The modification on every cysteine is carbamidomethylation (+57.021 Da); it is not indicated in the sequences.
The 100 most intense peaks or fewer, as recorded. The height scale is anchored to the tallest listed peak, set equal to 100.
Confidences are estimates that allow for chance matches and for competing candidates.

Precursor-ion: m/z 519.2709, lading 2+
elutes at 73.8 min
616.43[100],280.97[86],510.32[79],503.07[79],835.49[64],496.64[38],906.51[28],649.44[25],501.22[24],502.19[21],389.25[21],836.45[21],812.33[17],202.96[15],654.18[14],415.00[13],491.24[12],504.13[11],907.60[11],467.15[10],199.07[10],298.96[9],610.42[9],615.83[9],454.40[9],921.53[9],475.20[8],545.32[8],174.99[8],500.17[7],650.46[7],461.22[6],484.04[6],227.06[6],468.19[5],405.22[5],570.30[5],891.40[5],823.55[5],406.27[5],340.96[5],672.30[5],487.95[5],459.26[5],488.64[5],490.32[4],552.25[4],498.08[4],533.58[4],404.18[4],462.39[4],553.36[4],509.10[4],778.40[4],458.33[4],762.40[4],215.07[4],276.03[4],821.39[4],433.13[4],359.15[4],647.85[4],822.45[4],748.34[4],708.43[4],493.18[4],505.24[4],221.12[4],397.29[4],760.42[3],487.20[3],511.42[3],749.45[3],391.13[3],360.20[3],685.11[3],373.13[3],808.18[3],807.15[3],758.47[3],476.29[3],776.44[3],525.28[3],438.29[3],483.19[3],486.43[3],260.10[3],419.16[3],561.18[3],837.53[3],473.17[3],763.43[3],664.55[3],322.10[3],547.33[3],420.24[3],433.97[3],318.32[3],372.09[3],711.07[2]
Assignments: 276.03: y(2); 778.40: y(6); 835.49: y(7); 906.51: y(8); 202.96: b(2); 260.10: b(3); 762.40: b(7); 891.40: b(8); 760.42: y(6)-H2O; 389.25: y(3) or b(4); 649.44: y(5) or b(6); 510.32: p-H2O^2; 836.45: y(7) M+1; 907.60: y(8) M+1
Shortlist:
1. MAGEFLIEK | 99%
PTMs: none; Molecular formula: C47H76N10O14S; Mass error: +0.9 ppm; Bond coverage: 5 of 8; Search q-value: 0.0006; Protein match: Ribose import binding protein RbsB (HNR31_001291, A0A7W0BXG0); Residues: 152-160; Species: Thermaerobacillus caldiproteolyticus; Measured neutral mass: 1036.527 Da; Residues the ladder does not order: E4-I7

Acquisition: The sample was prepared from Thermaerobacillus caldiproteolyticus. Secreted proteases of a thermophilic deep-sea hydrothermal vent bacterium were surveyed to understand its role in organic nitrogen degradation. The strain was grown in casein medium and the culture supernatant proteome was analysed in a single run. Sample conditions: strain: 1A02591; material: culture supernatant (secretome); medium: casein medium (0.3% casein, 0.2% yeast extract, artificial seawater, pH 7.5); time: 12 h growth at 55°C; extract: TCA/acetone precipitated proteins, trypsin digest; genome: JAEILW000000000. enzyme=trypsin. Measured on LTQ Orbitrap Elite (CID). Fragment masses are of low resolution, good to about 0.5 m/z.